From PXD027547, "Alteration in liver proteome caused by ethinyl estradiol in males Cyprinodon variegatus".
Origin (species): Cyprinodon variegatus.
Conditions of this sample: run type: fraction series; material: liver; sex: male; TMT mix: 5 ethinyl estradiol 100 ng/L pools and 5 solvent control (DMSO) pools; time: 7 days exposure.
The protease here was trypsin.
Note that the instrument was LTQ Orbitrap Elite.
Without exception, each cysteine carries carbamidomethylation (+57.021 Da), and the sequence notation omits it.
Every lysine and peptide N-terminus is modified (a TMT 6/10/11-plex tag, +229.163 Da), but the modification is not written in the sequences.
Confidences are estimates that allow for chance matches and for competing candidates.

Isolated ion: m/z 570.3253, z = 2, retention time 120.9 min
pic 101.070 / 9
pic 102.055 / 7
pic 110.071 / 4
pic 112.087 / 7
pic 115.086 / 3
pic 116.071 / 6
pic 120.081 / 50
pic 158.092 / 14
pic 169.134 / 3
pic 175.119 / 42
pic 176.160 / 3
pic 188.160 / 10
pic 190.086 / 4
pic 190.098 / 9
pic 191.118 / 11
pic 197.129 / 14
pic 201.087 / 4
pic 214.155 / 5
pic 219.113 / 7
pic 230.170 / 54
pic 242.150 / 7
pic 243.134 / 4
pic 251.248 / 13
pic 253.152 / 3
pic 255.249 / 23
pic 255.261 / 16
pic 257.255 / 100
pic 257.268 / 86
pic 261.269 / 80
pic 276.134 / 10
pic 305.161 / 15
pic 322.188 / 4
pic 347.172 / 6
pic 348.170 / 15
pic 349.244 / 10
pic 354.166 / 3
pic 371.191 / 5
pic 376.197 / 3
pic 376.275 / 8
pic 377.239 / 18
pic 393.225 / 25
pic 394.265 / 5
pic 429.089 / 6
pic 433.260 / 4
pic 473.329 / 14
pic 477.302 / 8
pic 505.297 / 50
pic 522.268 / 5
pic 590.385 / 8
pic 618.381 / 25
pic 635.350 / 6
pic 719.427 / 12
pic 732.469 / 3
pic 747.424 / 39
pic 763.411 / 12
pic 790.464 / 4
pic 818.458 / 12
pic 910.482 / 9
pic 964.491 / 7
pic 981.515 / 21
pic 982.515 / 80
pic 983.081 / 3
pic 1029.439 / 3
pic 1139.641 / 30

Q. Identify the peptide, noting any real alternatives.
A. FQLEAFR (confident, 99%)

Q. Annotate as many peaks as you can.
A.
101.070: Imm-Q
102.055: Imm-E
112.087: Imm-R-NH3
120.081: Imm-F
158.092: y1-NH3
175.119: y1
230.170: whole tag
305.161: y2-NH3
322.188: y2
349.244: a1
371.191: internal-QLE
376.197: y3-NH3
377.239: b1
393.225: y3
477.302: a2
505.297: b2
522.268: y4
590.385: a3
618.381: b3
635.350: y5
719.427: a4
747.424: b4
763.411: y6
790.464: a5
818.458: b5
1139.641: parent

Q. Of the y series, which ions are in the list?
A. y1, y2, y3, y4, y5 and y6.

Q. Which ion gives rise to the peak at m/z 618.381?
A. The peak at m/z 618.381 comes from b3, that is, the first 3 residues (FQL), charge 1+.